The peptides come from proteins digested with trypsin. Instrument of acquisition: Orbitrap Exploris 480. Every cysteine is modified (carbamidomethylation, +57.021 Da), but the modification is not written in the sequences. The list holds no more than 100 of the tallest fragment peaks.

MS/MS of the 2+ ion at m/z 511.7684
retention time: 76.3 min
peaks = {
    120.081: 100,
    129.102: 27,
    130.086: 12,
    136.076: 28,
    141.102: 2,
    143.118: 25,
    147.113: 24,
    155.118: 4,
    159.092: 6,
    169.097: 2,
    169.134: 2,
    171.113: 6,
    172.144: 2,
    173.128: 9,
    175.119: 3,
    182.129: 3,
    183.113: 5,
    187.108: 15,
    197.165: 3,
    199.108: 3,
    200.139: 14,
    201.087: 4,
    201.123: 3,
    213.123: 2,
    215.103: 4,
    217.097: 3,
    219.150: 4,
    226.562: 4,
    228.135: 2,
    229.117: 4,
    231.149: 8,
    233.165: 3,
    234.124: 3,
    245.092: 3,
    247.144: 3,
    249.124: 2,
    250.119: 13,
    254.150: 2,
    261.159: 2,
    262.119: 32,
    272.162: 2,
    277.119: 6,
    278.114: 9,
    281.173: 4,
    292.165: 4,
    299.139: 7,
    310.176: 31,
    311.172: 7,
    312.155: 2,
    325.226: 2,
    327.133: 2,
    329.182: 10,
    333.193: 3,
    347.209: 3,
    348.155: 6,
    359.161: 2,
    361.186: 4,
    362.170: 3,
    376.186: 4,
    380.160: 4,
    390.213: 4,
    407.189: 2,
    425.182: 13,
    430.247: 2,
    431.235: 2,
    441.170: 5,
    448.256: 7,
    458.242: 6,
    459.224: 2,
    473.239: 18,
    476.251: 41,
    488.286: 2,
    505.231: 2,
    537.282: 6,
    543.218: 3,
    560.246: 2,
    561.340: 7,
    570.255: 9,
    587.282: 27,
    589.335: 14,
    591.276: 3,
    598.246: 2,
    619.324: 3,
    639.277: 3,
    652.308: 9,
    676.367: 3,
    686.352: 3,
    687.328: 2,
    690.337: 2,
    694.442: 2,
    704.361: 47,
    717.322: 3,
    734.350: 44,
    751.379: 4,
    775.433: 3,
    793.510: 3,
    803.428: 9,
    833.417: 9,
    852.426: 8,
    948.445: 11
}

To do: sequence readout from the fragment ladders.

The precursor is at m/z 511.7684, its charge is 2+, and its neutral mass is 1021.522 Da.

For the y series, read from the C-terminus and start from water plus a proton (19.018):
y1 147.113: +128.095 = K
y2 333.193: +186.080 = W
y3 390.213: +57.020 = G
y4 537.282: +147.069 = F
y5 652.308: +115.026 = D
y6 751.379: +99.071 = V
y7 852.426: +101.047 = T
From the last y ion to the intact peptide (MH+): 170.10 = possibly A + V, or G + L/I

The b series goes from the N-terminus, and its starting value is a proton (1.007):
b2 171.113: +170.106 = possibly A + V, or G + L/I
b3 272.162: +101.049 = T

These singly charged ions give only part of the sequence: <170.106>TVDFGWK.

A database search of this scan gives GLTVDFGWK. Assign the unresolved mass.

170.106: GL, 170.106 by calculation
Its calculated mass is 1021.523 Da, and the precursor gives 1021.522.

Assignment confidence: confident
Interpreted peaks: [(120.08, "imm. F"), (129.10, "y1-H2O"), (130.09, "y1-NH3"), (143.12, "a2"), (147.11, "y1"), (159.09, "imm. W"), (171.11, "b2"), (254.15, "b3-H2O"), (272.16, "b3"), (333.19, "y2"), (362.17, "VDF internal"), (390.21, "y3"), (537.28, "y4"), (652.31, "y5"), (734.35, "y6-NH3"), (751.38, "y6"), (852.43, "y7")]